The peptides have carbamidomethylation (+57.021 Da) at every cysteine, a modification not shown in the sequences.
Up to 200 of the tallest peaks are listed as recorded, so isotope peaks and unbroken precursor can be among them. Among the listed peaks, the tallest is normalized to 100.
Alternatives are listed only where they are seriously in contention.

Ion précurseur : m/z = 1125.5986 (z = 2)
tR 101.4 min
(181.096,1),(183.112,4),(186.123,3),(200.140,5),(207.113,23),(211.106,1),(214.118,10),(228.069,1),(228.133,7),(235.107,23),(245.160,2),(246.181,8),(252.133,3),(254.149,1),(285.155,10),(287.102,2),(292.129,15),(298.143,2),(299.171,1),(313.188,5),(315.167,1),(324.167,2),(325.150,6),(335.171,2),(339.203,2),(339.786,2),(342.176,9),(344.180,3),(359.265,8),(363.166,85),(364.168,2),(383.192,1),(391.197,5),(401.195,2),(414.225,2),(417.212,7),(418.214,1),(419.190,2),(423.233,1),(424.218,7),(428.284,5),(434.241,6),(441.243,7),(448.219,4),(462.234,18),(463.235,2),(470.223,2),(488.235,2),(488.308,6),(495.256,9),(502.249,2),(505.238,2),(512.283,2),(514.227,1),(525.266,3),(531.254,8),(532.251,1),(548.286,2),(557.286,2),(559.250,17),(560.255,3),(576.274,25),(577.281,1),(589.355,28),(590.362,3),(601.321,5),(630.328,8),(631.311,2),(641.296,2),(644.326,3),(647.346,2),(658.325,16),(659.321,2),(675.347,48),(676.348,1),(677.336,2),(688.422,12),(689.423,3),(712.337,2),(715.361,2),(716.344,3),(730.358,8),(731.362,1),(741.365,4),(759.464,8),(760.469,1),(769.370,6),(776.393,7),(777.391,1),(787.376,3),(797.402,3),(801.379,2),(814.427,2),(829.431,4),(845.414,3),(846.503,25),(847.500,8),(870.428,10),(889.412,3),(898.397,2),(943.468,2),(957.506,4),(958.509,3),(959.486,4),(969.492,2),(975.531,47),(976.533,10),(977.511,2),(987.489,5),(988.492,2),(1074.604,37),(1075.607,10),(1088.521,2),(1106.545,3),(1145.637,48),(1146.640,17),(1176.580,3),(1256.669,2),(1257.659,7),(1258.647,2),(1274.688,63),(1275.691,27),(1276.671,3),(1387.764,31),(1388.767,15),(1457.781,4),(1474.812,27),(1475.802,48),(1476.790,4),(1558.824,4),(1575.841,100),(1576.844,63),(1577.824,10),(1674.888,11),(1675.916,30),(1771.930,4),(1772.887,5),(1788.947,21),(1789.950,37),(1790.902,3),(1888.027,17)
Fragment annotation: 246.181 = y2 +VK; 359.265 = y3 +I; 488.308 = y4 +E; 589.355 = y5 +T; 688.422 = y6 +V; 759.464 = y7 +A; 846.503 = y8 +S; 975.531 = y9 +E; 1074.604 = y10 +V; 1145.637 = y11 +A; 1274.688 = y12 +E; 1387.764 = y13 +L; 1474.812 = y14 +S; 1575.841 = y15 +T; 1788.947 = y17 +NV; 1888.027 = y18 +V; 235.107 = b2 +AY; 363.166 = b3 +Q; 462.234 = b4 +V; 576.274 = b5 +N; 675.347 = b6 +V; 776.393 = b7 +T; 1176.580 = b11; 1256.669 = y12-H2O; 1457.781 = y14-NH3; 1558.824 = y15-NH3; 1771.930 = y17-NH3; 559.250 = b5-NH3; 658.325 = b6-NH3; 845.414 = b8-H2O; 959.486 = b9-NH3; 1088.521 = b10-NH3; 1257.659 = b12-H2O; 207.113 = a2; 335.171 = a3; 434.241 = a4; 548.286 = a5; 647.346 = a6; 186.123 = internal-VN-CO; 200.140 = internal-QV-CO; 214.118 = internal-VN; 228.133 = internal-QV; 292.129 = internal-YQ; 313.188 = internal-VNV; 315.167 = internal-NVT; 342.176 = internal-QVN; 344.180 = internal-TEI; 391.197 = internal-YQV; 441.243 = internal-QVNV; 505.238 = internal-YQVN; 364.168 = b3 isotope; 463.235 = b4 isotope; 560.255 = b5-NH3 isotope; 577.281 = b5 isotope; 590.362 = y5 isotope; 676.348 = b6 isotope; 689.423 = y6 isotope; 760.469 = y7 isotope; 777.391 = b7 isotope; 847.500 = y8 isotope; 976.533 = y9 isotope; 1075.607 = y10 isotope; 1146.640 = y11 isotope; 1275.691 = y12 isotope; 1388.767 = y13 isotope; 1475.802 = y14 isotope; 1576.844 = y15 isotope; 1789.950 = y17 isotope
Suggested sequence: AYQVNVTSLEAVESAVTEIVK
Confidence: firm, 99%
Molecular formula: C99H164N24O35
Explained intensity: 81%
Residues whose order the peaks leave open: A1-Y2, V20-K21

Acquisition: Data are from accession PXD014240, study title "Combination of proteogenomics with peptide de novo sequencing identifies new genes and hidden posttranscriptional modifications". This sample is of Sordaria macrospora origin. Experimental condition: strain: R19027 (wild type); genotype: wild type; genome: PRJNA391581; material: mycelium; time: 7 days; medium: BMM liquid medium; method: trypsin digestion, pH 8. Protease for the digest: trypsin.